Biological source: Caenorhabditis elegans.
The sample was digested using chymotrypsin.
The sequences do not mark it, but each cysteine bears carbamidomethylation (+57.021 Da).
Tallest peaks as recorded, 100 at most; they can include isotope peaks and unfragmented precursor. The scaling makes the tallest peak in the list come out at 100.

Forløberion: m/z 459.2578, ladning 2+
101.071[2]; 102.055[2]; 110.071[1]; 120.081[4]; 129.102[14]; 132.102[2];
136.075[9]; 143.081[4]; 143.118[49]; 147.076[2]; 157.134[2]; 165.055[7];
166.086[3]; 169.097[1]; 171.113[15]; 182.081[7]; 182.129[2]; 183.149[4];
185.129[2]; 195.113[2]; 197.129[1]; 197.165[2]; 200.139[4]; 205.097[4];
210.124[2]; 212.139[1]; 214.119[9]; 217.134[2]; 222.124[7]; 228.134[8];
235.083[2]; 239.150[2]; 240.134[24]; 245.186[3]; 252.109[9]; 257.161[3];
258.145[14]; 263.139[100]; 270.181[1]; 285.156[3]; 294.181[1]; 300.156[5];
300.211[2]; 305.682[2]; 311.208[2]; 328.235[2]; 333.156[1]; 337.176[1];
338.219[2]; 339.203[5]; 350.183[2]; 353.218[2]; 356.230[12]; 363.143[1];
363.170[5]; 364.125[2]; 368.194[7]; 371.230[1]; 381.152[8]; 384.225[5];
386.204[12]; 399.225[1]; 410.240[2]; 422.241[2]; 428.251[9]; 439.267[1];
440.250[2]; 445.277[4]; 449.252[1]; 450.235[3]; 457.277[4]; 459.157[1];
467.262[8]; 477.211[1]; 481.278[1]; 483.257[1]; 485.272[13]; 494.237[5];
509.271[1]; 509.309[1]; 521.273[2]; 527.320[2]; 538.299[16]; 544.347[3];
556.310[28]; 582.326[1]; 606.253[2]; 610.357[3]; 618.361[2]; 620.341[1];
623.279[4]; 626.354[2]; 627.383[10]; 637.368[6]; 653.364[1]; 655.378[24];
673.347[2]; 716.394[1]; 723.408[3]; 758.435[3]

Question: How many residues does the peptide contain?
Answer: It has 8 residues.

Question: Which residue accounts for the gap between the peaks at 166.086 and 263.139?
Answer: Taking the difference yields 97.053, in agreement with proline (P), residue mass 97.053.

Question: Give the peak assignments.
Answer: 166.086 [y1 +F], 263.139 [y2 +P], 618.361 [y5 +KQV], 171.113 [b2 +GI], 300.156 [b3 +E], 428.251 [b4 +K], 556.310 [b5 +Q], 655.378 [b6 +V], 410.240 [b4-H2O], 538.299 [b5-H2O], 637.368 [b6-H2O], 143.118 [a2], 627.383 [a6], 197.129 [internal VP], 200.139 [internal QV-CO], 228.134 [internal QV], 240.134 [internal EK-H2O], 257.161 [internal KQ], 258.145 [internal EK], 353.218 [internal IEK-H2O], 356.230 [internal KQV], 368.194 [internal EKQ-H2O], 371.230 [internal IEK], 386.204 [internal EKQ], 485.272 [internal EKQV], 101.071 [Imm-Q], 102.055 [Imm-E], 120.081 [Imm-F]

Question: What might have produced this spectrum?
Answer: GIEKQVPF [confident, 99%]